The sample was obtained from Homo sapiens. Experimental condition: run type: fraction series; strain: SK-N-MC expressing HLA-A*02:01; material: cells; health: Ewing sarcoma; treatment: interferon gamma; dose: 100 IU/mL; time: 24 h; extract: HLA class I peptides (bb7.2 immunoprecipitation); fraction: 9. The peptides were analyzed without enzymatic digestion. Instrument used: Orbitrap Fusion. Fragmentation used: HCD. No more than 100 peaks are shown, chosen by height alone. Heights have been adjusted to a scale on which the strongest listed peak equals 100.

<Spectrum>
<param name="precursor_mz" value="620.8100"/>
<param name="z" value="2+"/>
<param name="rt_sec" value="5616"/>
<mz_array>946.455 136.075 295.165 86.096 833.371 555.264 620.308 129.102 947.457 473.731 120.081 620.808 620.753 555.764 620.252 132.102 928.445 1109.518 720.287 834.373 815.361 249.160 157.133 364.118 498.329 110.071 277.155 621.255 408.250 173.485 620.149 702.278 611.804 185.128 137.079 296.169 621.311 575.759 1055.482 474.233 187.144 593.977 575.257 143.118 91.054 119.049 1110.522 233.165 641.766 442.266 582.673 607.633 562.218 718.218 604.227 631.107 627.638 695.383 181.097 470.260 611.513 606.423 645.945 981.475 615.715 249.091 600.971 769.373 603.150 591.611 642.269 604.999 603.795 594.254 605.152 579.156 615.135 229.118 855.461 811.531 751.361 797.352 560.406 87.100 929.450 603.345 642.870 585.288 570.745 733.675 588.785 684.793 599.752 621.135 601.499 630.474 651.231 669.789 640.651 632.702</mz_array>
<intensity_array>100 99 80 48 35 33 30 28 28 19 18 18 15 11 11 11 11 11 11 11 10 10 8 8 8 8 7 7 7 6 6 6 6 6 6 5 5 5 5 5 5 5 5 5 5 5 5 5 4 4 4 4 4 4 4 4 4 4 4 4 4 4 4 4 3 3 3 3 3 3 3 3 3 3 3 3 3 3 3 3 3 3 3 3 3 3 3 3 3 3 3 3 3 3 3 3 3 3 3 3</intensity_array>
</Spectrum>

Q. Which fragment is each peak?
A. 86.096 immonium L/I; 87.100 immonium L/I M+1; 132.102 y1; 136.075 immonium Y; 137.079 immonium Y M+1; 249.091 b2; 277.155 y2-H2O; 295.165 y2; 296.169 y2 M+1; 364.118 b3; 408.250 y3; 470.260 PTTGL internal; 562.218 b5; 611.804 precursor-H2O 2+; 620.808 precursor 2+; 621.311 precursor 2+ M+1; 702.278 b7-H2O; 720.287 b7; 769.373 b8-CH4SO; 815.361 b8-H2O; 833.371 b8; 834.373 b8 M+1; 928.445 b9-H2O; 929.450 b9-H2O M+1; 946.455 b9; 947.457 b9 M+1; 1109.518 b10; 1110.522 b10 M+1

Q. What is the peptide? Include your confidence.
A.
1. TM(ox)DPTTGLIYI | very high

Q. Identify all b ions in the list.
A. b2, b3, b5, b7, b8, b9 and b10.